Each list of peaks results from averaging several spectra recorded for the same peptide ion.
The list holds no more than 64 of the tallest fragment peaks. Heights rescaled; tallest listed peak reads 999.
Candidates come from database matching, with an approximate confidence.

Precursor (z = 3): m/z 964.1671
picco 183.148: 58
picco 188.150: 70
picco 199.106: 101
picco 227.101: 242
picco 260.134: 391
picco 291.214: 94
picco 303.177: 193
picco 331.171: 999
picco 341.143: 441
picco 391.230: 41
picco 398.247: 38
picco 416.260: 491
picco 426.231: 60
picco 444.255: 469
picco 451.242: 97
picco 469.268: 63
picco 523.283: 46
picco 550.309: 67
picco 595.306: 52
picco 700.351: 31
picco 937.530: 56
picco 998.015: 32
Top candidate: (itraq4)-DAIPENLPPLTADFAEDK(itraq4)DVC(cam)K(itraq4) - highly likely
Modifications: an iTRAQ 4-plex tag on the N-terminus, an iTRAQ 4-plex tag on K18, carbamidomethylation on C21 and an iTRAQ 4-plex tag on K22
Elemental formula: C119[13C]9H204N29[15N]3O41S
Intensity explained: 92%
Residues whose order the peaks leave open: P4-D13, F14-D17, K18-D19
Peaks accounted for: b2 at 331.17 | a3 at 416.26 | b3 at 444.26 | int. PEN at 341.14 | b1 at 260.13 | int. PE at 227.10 | a2 at 303.18 | int. PE-CO at 199.11 | y2 at 451.24 | y1 at 291.21 | y3 at 550.31 | y5(2+) at 469.27 | y5 at 937.53 | int. PPLTAD at 595.31 | y9(2+) at 700.35

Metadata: Taxon: Arabidopsis thaliana. Dissociation method: HCD.